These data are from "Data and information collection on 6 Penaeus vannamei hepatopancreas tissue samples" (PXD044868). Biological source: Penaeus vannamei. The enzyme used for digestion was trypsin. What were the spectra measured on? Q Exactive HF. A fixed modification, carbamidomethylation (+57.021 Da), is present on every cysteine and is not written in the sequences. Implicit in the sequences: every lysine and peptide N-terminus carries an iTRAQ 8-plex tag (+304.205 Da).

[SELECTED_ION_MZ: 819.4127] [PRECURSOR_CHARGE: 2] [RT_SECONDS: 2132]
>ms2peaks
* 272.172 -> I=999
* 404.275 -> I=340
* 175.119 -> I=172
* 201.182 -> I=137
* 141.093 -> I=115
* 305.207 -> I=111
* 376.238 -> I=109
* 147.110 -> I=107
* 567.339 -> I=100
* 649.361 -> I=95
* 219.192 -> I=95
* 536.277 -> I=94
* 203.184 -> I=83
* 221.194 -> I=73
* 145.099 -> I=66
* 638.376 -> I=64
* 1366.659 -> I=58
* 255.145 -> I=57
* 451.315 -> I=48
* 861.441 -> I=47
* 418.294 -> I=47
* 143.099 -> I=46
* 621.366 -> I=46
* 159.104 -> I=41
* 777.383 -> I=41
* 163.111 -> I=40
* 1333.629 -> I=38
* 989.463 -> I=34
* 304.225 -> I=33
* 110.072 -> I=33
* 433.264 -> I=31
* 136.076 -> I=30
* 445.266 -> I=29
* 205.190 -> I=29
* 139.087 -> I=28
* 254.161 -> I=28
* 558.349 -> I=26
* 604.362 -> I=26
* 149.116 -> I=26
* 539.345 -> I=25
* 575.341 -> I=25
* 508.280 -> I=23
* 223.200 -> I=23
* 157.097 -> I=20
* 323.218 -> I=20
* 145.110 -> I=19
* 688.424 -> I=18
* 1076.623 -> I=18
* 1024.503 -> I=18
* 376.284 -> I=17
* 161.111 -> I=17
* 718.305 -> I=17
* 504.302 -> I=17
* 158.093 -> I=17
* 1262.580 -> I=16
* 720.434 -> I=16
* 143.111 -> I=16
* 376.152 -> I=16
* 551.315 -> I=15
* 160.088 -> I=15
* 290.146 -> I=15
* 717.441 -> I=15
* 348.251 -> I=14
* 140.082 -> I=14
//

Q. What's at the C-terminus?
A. Arginine, symbol R.

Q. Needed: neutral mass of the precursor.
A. Neutral mass = 2 × (m/z − 1.00728) = 1636.811 Da.

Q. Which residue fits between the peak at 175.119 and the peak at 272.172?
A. A gap of 97.053 fits proline (P), residue mass 97.053.

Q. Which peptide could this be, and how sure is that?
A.
  ACLPDYVQDPR (firm)

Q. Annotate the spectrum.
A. [(136.08, "imm(Y)"), (158.09, "y1-NH3"), (175.12, "y1"), (254.16, "y2-H2O"), (255.15, "y2-NH3"), (272.17, "y2"), (348.25, "a1"), (376.15, "int PDY"), (508.28, "a2"), (536.28, "b2"), (621.37, "a3"), (649.36, "b3"), (718.31, "int PDYVQD"), (777.38, "y6"), (861.44, "b5"), (989.46, "y8"), (1024.50, "b6"), (1262.58, "y10"), (1366.66, "b9")]

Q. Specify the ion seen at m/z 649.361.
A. m/z 649.361 is identified as b3, representing the first 3 residues (ACL), charge 1+.

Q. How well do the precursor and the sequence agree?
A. The deviation from the calculated m/z of 819.4166 is -4.7 ppm.